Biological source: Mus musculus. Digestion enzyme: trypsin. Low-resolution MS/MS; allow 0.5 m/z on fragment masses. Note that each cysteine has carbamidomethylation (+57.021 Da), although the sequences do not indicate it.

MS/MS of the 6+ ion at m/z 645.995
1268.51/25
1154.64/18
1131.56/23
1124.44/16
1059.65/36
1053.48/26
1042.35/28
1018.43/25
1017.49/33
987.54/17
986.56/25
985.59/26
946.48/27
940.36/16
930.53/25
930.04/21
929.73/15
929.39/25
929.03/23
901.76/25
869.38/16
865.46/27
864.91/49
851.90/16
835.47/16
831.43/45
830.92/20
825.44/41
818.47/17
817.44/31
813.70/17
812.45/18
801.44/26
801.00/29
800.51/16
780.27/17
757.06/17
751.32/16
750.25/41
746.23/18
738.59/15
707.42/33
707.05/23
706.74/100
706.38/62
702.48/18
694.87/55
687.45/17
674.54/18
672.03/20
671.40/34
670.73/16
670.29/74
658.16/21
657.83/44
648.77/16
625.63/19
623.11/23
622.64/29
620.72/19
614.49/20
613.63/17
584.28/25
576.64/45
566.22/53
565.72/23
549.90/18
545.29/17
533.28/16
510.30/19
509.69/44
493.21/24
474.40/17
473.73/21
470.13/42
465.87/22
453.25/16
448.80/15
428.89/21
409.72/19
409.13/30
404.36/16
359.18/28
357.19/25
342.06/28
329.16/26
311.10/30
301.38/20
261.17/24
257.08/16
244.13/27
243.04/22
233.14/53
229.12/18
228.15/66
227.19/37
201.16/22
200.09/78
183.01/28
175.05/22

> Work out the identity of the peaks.
y17(3+) at 706.74, y5 or b6 at 670.29, y18(3+) at 750.25, y8 at 1017.49, y6 at 817.44, y6(2+) or b4-NH3 at 409.13, b3-H2O at 311.10, b2-H2O at 183.01, y7 at 946.48, b3 at 329.16, y16(2+) at 985.59, b11 at 1268.51, y8+i at 1018.43, y1 at 175.05, b10 at 1154.64, b7-H2O at 780.27, y6+i at 818.47, y4 at 533.28, y3 at 404.36

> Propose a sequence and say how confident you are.
- LSQPEDQDQINIGNAMFIEKDLQILAEFHEKTR - very strong

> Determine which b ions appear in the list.
b3, b10 and b11.

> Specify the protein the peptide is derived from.
Serine protease inhibitor A3K (Serpina3k, P07759), residues 125 to 157; number of other genes with the same peptide: 1.